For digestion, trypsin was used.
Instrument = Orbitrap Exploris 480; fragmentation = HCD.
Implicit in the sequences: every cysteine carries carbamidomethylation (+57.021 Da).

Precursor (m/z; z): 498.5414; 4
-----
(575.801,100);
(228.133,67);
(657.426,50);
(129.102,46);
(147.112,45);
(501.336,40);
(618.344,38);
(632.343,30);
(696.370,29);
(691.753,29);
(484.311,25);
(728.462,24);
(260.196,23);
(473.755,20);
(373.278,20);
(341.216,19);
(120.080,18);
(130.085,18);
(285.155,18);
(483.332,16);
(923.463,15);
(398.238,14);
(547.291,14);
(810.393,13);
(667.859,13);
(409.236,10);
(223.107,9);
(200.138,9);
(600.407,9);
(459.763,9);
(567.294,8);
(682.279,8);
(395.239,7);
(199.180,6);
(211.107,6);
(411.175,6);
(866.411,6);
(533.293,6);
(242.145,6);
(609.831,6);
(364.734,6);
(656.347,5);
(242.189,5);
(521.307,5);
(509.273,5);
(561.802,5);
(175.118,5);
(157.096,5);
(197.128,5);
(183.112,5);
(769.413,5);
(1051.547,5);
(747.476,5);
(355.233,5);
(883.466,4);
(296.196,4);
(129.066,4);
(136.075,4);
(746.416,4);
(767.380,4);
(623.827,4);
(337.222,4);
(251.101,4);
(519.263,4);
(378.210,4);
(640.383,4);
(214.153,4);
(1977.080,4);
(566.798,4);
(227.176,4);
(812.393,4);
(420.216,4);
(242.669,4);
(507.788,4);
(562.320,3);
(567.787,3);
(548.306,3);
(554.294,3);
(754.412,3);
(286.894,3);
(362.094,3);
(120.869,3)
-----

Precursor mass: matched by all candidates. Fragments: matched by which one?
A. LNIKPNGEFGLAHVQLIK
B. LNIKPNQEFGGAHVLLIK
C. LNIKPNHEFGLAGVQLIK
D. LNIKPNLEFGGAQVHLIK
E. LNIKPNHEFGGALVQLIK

Choose C, LNIKPNHEFGLAGVQLIK. Number of matched b and y ions: 8 for A, 6 for B, 17 for C, 5 for D and 12 for E.

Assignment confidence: 99%
Peak assignments: 120.080 immonium F | 129.066 internal AG | 129.102 y1-18 | 130.085 y1-17 | 147.112 y1 | 157.096 internal GV | 199.180 internal LI-28 | 200.138 a2 | 211.107 b2-17 | 227.176 internal LI | 228.133 b2 | 260.196 y2 | 285.155 internal GVQ | 341.216 b3 | 355.233 internal QLI | 364.734 y7^2 | 373.278 y3 | 398.238 internal GVQL | 409.236 b7^2 | 473.755 b8^2 | 484.311 y4-17 | 501.336 y4 | 547.291 b9^2 | 566.798 b10-18^2 | 567.294 b10-17^2 | 575.801 b10^2 | 600.407 y5 | 623.827 b11-17^2 | 632.343 b11^2 | 657.426 y6 | 667.859 b12^2 | 696.370 b13^2 | 728.462 y7